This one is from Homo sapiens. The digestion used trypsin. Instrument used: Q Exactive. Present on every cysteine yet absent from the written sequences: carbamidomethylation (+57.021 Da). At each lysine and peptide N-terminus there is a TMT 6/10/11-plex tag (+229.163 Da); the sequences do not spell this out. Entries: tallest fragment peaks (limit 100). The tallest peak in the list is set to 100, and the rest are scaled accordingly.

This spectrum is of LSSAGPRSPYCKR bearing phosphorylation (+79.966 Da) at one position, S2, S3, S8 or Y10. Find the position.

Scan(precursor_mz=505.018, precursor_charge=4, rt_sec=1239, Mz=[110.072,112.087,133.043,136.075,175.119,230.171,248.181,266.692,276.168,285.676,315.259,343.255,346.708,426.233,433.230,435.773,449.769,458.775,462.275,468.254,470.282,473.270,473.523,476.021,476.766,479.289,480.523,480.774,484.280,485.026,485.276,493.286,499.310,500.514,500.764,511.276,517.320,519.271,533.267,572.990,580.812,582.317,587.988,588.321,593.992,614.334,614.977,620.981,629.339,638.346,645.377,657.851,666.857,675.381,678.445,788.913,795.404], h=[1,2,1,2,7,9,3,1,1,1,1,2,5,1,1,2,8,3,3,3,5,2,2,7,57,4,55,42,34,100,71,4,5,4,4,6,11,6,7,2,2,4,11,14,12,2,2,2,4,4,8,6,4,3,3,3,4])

The modification lies on S8, hence LSSAGPRS(+79.97)PYCKR. Looking at y5++ at 476.766 and b8++ at 533.267, the match is with S8, not with Y10. Judged by b7++ at 449.769, b3 at 517.320 and b5 at 645.377, the fit is to S8 and not to S3. S8, not S2, is consistent with b7++ at 449.769, b3 at 517.320 and b5 at 645.377.

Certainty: 99%
Ions assigned:
- 175.119: y1
- 266.692: y2++
- 346.708: y3++
- 476.766: y5++
- 343.255: b1
- 517.320: b3
- 645.377: b5
- 449.769: b7++
- 533.267: b8++
- 614.977: b12+++
- 675.381: y3-NH3
- 468.254: y5-NH3++
- 511.276: y6-H3PO4++
- 788.913: y12-H3PO4++
- 499.310: b3-H2O
- 484.280: b8-H3PO4++
- 614.334: b10-H3PO4++
- 315.259: a1
- 480.523: precursor-H3PO4++++
- 500.514: precursor-H2O++++
- 500.764: precursor-NH3++++
- 112.087: imm. R-NH3
- 133.043: imm. C(cam)
- 136.075: imm. Y
- 230.171: whole tag
- 480.774: precursor-H3PO4++++ 13C